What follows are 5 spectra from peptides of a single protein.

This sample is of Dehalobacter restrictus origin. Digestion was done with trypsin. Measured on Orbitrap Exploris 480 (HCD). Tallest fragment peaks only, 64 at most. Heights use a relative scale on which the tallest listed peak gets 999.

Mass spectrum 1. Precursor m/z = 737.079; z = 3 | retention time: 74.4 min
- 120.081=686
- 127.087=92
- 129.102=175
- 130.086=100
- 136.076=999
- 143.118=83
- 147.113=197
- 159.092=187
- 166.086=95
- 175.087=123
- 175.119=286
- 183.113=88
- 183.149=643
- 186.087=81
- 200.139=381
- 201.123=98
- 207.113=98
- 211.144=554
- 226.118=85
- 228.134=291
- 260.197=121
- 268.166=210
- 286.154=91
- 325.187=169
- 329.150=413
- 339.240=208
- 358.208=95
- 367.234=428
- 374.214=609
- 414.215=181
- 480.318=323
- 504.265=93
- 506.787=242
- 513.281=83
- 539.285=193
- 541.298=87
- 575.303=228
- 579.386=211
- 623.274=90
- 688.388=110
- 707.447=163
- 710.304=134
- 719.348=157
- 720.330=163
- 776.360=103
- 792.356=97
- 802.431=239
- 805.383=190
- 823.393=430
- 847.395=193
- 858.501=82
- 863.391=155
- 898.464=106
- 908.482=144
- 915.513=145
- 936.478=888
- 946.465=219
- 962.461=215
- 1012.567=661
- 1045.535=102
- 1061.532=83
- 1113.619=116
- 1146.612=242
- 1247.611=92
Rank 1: PLGVIVQFGGQTPLNIADELK
Certainty: 99%
Assignments:
120.081: F immonium
129.102: y1-18
130.086: y1-17
147.113: y1
183.149: a2
211.144: b2
260.197: y2
268.166: b3
325.187: PLN internal
339.240: a4
367.234: b4
480.318: b5
504.265: y4
506.787: y9^2+
575.303: y5
579.386: b6
688.388: y6
707.447: b7
802.431: y7
915.513: y8
1012.567: y9
1113.619: y10

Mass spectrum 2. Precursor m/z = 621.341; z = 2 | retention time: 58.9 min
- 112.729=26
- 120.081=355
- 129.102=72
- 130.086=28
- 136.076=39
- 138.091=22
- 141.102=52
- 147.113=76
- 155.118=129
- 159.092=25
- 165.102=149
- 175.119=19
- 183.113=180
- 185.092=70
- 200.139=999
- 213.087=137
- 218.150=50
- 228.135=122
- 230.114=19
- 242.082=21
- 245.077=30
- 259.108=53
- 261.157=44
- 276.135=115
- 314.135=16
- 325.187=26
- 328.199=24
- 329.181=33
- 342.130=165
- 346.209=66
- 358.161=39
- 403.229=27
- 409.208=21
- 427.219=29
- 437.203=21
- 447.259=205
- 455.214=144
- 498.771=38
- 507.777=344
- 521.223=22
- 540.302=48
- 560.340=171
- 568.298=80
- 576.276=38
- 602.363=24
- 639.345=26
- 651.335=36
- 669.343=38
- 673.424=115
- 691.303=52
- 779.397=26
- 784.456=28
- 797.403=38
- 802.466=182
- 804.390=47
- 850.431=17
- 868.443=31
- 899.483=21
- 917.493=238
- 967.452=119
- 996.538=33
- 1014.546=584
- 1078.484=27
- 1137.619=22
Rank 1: NLPDELLTQAK
Certainty: 99%
Assignments:
129.102: y1-18
130.086: y1-17
147.113: y1
185.092: PD-28 internal
200.139: a2
213.087: PD internal
218.150: y2
228.135: b2
230.114: TQ internal
245.077: DE internal
325.187: b3
328.199: y3-18
329.181: y3-17
342.130: PDE internal
346.209: y3
358.161: DEL internal
447.259: y4
455.214: LPDE internal
498.771: y9-18^2+
507.777: y9^2+
560.340: y5
568.298: PDELL internal
669.343: PDELLT internal
673.424: y6
784.456: y7-18
802.466: y7
899.483: y8-18
917.493: y8
996.538: y9-18
1014.546: y9

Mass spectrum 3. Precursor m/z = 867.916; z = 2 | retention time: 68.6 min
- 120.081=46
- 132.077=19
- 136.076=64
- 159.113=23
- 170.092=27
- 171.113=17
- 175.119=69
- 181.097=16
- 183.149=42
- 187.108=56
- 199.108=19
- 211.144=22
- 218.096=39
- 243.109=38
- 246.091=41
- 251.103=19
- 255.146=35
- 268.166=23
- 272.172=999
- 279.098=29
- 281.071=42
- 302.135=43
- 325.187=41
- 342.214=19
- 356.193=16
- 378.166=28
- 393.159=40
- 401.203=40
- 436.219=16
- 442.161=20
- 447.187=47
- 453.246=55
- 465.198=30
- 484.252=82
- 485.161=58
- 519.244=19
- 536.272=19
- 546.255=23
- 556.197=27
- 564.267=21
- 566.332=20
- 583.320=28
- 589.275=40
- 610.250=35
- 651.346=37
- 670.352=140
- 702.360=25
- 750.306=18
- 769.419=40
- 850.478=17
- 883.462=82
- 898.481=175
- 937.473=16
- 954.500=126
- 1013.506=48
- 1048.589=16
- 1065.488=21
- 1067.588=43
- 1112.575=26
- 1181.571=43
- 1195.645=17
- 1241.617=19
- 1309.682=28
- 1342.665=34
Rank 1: NMFTEVDPVLGPEMR
Certainty: 99%
Assignments:
120.081: F immonium
175.119: y1
218.096: a2
246.091: b2
393.159: b3
589.275: y5
702.360: y6
898.481: y8
1013.506: y9
1112.575: y10
1241.617: y11
1342.665: y12

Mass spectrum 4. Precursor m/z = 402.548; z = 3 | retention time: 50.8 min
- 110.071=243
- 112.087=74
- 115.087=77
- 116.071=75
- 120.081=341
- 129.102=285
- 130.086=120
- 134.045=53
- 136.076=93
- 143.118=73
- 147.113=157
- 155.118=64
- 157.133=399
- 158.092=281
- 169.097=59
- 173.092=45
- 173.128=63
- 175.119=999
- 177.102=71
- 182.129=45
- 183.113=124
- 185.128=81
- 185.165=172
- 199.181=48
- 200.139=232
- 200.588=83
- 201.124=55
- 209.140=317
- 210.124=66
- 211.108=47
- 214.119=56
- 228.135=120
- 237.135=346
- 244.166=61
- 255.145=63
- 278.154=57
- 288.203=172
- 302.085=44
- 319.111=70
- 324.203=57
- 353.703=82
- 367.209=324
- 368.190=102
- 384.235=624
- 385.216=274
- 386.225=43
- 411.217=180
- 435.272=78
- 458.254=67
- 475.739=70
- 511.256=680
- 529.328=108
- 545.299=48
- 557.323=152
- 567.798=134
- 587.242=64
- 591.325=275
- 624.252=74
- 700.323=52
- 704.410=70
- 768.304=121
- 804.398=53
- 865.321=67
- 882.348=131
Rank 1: ALAEDRDLFR
Certainty: 99%
Assignments:
112.087: R-17 immonium
120.081: F immonium
157.133: a2
158.092: y1-17
175.119: y1
185.128: b2
353.703: y5^2+
385.216: RDL internal
411.217: y6^2+
435.272: y3
475.739: y7^2+
511.256: y8^2+
567.798: y9^2+
804.398: y6-17

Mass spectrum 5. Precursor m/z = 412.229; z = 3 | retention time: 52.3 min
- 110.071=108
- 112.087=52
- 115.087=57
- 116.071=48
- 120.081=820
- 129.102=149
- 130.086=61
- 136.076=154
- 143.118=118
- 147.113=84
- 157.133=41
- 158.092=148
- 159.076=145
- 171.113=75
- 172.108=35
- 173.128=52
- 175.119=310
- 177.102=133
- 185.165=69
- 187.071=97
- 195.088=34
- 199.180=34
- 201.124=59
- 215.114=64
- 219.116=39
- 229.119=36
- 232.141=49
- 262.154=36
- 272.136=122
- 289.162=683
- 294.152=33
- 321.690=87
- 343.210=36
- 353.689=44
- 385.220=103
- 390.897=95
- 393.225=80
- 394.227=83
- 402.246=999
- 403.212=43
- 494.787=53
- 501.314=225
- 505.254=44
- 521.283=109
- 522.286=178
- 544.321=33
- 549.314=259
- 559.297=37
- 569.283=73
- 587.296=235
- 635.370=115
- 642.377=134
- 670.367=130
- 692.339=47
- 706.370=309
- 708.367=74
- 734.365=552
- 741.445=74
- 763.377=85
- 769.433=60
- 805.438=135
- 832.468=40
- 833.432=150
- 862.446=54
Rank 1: M[Oxidation]VRPSFVLGGR
Certainty: 99%
Assignments:
112.087: R-17 immonium
120.081: F immonium
143.118: LG-28 internal
158.092: y1-17
171.113: LG internal
175.119: y1
215.114: y2-17
219.116: a2
232.141: y2
272.136: y3-17
289.162: y3
294.152: b5^2+
385.220: y4-17
390.897: precursor-64^3+
402.246: y4
403.212: b3
494.787: y9^2+
501.314: y5
544.321: y10^2+
569.283: b5-18
587.296: b5
670.367: b6-64
706.370: a6
734.365: b6
769.433: b7-64
805.438: a7
832.468: y8
833.432: b7

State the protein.
Carbamoyl-phosphate synthase large subunit (carB, A0A857DFD0).

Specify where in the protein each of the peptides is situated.
NLPDELLTQAK (479-489), PLGVIVQFGGQTPLNIADELK (627-647), ALAEDRDLFR (662-671), MVRPSFVLGGR (705-715), NMFTEVDPVLGPEMR (893-907).

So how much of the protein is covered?
68 of 1074 residues (6%).